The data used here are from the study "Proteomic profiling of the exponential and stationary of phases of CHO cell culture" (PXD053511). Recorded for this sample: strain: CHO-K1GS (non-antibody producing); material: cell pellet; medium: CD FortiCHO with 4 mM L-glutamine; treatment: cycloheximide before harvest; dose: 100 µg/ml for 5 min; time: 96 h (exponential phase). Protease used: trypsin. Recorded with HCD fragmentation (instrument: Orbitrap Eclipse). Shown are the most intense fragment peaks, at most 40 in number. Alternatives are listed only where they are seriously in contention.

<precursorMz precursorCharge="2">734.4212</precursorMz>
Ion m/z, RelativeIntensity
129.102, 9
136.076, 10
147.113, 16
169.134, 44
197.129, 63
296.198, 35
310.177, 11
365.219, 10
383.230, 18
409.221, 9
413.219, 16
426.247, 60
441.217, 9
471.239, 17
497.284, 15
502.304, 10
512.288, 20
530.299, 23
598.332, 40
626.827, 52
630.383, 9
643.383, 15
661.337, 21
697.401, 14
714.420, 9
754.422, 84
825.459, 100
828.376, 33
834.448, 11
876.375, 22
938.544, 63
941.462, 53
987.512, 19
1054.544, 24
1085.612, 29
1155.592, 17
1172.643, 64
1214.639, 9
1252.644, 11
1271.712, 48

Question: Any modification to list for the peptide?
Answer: No modifications to list.

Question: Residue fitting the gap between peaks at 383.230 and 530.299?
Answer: The observed gap, 147.069, agrees with the residue mass of phenylalanine (F), 147.068.

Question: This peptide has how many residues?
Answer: Its length is 15 residues.

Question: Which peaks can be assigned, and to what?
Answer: [(169.134, "a2"), (197.129, "b2"), (296.198, "b3"), (365.219, "b4-18"), (383.230, "b4"), (409.221, "y4-17"), (426.247, "y4"), (497.284, "y5"), (502.304, "a5"), (512.288, "b5-18"), (530.299, "b5"), (598.332, "y6"), (643.383, "b6"), (697.401, "y7"), (714.420, "b7"), (754.422, "y8"), (825.459, "y9"), (938.544, "y10"), (1085.612, "y11"), (1172.643, "y12"), (1271.712, "y13")]

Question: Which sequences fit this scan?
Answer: PVVSFIAGVTAPPGR
Certainty: almost certain

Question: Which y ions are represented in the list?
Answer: y4, y5, y6, y7, y8, y9, y10, y11, y12 and y13.